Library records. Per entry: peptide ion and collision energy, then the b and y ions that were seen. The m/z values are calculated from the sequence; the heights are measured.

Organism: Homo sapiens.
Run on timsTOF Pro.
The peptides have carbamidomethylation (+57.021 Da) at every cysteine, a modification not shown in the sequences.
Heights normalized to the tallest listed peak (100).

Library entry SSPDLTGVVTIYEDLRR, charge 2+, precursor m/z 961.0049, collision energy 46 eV
444.304  100 (y3)
658.304  73 (b7)
1421.775  66 (y12)
500.235  62 (b5)
559.331  62 (y4)
957.489  50 (b10)
387.151  35 (b4)
851.437  32 (y6)
601.283  31 (b6)
757.373  30 (b8)
856.441  27 (b9)
1065.569  16 (y8)
1164.637  15 (y9)

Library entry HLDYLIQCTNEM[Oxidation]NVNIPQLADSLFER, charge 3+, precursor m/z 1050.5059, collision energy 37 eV
588.306  100 (y10++)
987.956  89 (b16++)
1175.605  86 (y10)
931.414  63 (b15++)
837.410  43 (y7)
629.798  40 (b10++)
755.409  36 (b6)
642.325  36 (b5)
1036.482  35 (b17++)
694.319  34 (b11++)
644.848  34 (y11++)
946.465  33 (y16++)
651.346  31 (y5)
1003.486  31 (y17++)
950.494  31 (y8)
451.230  29 (y3)
751.404  27 (y13++)
766.373  27 (y6)
824.858  27 (b13++)
529.241  26 (b4)
539.780  26 (y9++)
1192.572  26 (b20++)
1198.054  26 (y20++)
1258.589  26 (b10)
808.426  25 (y14++)
1250.086  25 (b21++)
1100.512  25 (b18++)
883.467  24 (b7)
881.943  23 (y15++)
1078.553  23 (y9)
1144.546  23 (b9)
701.870  22 (y12++)
874.393  22 (b14++)
767.837  22 (b12++)
564.314  21 (y4)
1387.631  19 (b11)
304.162  18 (y2)
1157.054  18 (b19++)
1288.690  17 (y11)
1043.498  14 (b8)
366.177  13 (b3)
1402.733  12 (y12)
1350.144  11 (b23++)
1254.597  10 (y21++)
1054.010  6 (y18++)
1134.025  5 (y19++)
1615.844  5 (y14)

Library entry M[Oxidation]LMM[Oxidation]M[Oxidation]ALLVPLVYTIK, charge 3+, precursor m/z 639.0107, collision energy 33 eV
524.308  100 (y4)
833.513  94 (y7)
686.238  61 (b5)
757.275  52 (b6)
870.359  50 (b7)
539.203  43 (b4)
983.443  38 (b8)
361.245  26 (y3)
623.376  25 (y5)
932.582  25 (y8)
1082.512  11 (b9)

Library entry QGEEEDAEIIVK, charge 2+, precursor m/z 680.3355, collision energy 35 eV
916.499  100 (y8)
315.130  96 (b3)
787.456  94 (y7)
672.429  84 (y6)
601.392  83 (y5)
472.349  78 (y4)
246.181  61 (y2)
359.265  39 (y3)
1045.541  38 (y9)
1001.406  33 (b9)
444.173  30 (b4)
688.242  30 (b6)
759.279  27 (b7)
888.322  27 (b8)
573.215  21 (b5)
1114.490  17 (b10)
1231.605  14 (y11)